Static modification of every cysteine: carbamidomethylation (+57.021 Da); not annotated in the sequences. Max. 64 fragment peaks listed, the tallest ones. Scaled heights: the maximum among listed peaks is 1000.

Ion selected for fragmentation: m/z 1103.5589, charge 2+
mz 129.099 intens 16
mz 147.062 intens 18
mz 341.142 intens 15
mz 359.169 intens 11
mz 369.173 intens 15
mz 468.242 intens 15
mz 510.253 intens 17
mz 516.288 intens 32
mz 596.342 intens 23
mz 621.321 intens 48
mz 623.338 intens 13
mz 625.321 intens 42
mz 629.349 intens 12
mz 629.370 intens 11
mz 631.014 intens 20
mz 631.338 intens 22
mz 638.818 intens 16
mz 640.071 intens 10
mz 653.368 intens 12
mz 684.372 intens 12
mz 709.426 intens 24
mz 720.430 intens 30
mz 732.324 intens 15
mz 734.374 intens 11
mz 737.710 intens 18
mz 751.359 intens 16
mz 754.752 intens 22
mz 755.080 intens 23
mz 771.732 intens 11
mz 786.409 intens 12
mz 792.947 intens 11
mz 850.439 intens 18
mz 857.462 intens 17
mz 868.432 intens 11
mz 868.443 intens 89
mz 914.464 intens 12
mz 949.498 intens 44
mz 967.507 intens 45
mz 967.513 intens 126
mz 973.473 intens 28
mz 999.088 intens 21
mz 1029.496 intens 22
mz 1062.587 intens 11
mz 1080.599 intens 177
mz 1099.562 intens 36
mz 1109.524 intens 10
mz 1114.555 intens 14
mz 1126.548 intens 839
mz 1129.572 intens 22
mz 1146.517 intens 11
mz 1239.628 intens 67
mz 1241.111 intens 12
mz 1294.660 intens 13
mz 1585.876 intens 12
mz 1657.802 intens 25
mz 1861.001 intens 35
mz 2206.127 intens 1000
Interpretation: EELKPGDVVIPDQYIDFTK - good, 90%
Mods: none
Chemical formula: C101H156N22O33
Theoretical neutral mass: 2205.1205 Da
Share of listed intensity explained: 73%
Cleavages seen: 8 of 18
Measured neutral mass: 2205.103 Da
Fragment assignments:
- y4, 510.253
- y5 +I, 623.338
- y6 +Y, 786.409
- y7 +Q, 914.464
- y8 +D, 1029.496
- y9 +P, 1126.548
- y10 +I, 1239.628
- b8, 868.443
- b9 +V, 967.507
- b10 +I, 1080.599
- y9-NH3, 1109.524
- b7-H2O, 751.359
- b8-H2O, 850.439
- b9-H2O, 949.498
- b10-H2O, 1062.587
- p, 2206.127
- internal-PDQYID, 732.324

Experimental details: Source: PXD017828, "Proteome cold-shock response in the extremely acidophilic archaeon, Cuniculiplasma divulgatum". The sample was taken from Cuniculiplasma divulgatum. The sample: strain: S5 (JCM 30642T); material: cells; medium: modified DSMZ medium 88. Peptides were generated by digestion with trypsin.